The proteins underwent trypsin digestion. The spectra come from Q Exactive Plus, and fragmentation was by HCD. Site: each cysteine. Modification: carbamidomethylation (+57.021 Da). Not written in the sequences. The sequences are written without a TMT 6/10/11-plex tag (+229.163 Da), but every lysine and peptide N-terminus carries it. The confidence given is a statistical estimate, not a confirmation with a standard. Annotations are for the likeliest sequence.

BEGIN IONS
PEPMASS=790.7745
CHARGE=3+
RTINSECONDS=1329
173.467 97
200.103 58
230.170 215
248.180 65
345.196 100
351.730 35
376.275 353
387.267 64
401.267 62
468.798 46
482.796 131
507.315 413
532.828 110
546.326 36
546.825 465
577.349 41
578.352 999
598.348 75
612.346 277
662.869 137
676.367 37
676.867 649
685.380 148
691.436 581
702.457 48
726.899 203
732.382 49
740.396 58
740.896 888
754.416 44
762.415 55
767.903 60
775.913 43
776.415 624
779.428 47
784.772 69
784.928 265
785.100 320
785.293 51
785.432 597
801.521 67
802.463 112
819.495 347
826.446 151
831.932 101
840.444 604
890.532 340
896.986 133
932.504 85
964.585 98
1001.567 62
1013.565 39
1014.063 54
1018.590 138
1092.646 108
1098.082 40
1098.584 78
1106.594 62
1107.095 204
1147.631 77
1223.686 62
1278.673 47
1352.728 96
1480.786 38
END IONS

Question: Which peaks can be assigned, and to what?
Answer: {"y1": 376.275, "y2": 507.315, "y3": 578.352, "y4": 691.436, "y5": 819.495, "y6": 890.532, "y7": 1018.590, "y8": 1147.631, "y9": 1278.673, "y13(2+)": 1013.565, "b1": 345.196, "b2": 702.457, "b2(2+)": 351.730, "b3": 801.521, "b3(2+)": 401.267, "b4": 964.585, "b4(2+)": 482.796, "b5": 1092.646, "b5(2+)": 546.825, "b6": 1223.686, "b6(2+)": 612.346, "b7": 1352.728, "b7(2+)": 676.867, "b8": 1480.786, "b8(2+)": 740.896, "b9(2+)": 776.415, "b10(2+)": 840.444, "b11(2+)": 896.986, "b12(2+)": 932.504, "y5-NH3": 802.463, "y7-NH3": 1001.567, "b8-NH3(2+)": 732.382, "b9-NH3(2+)": 767.903, "b10-NH3(2+)": 831.932, "precursor-H2O(3+)": 784.772, "precursor-NH3(3+)": 785.100, "internal QA": 200.103, "cleaved tag": 230.170, "precursor-NH3(3+) 13C": 785.432, "y13(2+) 13C": 1014.063}

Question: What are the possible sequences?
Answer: DKVYQMEQAQIAMK
ID confidence: firm, 99%

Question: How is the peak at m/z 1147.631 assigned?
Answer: It is y8 at m/z 1147.631: the last 8 residues (EQAQIAMK), charge 1+.

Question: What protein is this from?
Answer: Putative transcriptional repressor protein (CTHT_0070220, G0SHJ3, Chaetomium thermophilum), residues 61 to 74.

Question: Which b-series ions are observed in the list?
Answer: b1, b2, b3, b4, b5, b6, b7, b8, b9, b10, b11 and b12.